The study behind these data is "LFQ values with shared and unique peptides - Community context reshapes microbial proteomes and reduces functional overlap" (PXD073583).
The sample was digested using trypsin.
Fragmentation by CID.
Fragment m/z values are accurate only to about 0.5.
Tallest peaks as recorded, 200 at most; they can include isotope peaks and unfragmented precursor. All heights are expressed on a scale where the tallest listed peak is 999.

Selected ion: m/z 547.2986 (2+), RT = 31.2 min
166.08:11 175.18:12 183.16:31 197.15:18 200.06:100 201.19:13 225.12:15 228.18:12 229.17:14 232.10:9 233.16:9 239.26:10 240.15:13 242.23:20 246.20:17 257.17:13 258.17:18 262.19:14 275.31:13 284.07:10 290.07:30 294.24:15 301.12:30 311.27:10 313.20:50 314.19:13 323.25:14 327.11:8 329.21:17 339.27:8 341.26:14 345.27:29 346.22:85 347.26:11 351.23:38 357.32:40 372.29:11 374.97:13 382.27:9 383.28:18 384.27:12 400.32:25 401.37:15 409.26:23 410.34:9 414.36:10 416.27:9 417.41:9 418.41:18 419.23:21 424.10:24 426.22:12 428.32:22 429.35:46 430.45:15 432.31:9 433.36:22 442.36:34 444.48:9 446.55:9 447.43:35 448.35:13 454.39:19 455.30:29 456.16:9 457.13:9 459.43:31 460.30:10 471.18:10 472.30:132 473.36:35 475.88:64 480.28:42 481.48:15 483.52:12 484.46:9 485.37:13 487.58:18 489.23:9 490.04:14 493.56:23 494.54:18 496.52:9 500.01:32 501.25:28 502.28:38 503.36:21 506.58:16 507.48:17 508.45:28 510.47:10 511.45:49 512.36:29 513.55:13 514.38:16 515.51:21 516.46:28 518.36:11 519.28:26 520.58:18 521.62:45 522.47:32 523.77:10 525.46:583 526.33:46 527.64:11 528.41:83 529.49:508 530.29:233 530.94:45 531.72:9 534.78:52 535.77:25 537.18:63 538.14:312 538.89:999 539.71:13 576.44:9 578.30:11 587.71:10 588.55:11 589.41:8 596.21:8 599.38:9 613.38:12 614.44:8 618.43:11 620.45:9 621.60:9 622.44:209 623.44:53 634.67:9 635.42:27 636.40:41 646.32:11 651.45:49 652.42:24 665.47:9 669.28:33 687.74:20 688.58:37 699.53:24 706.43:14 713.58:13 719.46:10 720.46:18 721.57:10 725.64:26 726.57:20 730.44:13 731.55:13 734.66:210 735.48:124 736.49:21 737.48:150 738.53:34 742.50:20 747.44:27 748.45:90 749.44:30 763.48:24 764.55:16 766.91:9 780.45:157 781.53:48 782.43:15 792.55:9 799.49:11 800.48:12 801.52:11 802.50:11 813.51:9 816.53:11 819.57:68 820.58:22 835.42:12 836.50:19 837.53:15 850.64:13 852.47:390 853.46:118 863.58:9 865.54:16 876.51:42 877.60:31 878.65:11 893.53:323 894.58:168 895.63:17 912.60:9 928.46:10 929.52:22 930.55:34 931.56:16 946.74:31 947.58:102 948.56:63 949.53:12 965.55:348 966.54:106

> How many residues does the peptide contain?
Residue count: 9.

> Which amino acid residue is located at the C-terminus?
Residue: lysine (K).

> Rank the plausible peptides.
1. KIDDYIAQK - 99%

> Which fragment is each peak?
y7 852.47, y8 965.55, p-H2O^2+ 538.14, y5 622.44, y6 737.48, b4 472.30, y7 iso1 853.46, y8 iso1 966.54, b8 947.58, b6 748.45, y3 346.22, b7 819.57, y5 iso1 623.44, b3 357.32, b4 iso1 473.36, b8-NH3 930.55, y6 iso1 738.53, y4-NH3 442.36, y4 459.43, b6 iso1 749.44, b4-NH3 455.30, b5 635.42, b7 iso1 820.58, b8-H2O 929.52, b2 242.23, b8-NH3 iso1 931.56, y4 iso1 460.30, b4-NH3 iso1 456.16

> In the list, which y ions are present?
y3, y4, y5, y6, y7 and y8.

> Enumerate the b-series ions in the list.
b2, b3, b4, b5, b6, b7 and b8.

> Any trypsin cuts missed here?
1, C-terminal to K1.

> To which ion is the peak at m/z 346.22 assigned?
The signal at m/z 346.22 is annotated y3: the last 3 residues (AQK), charge 1+.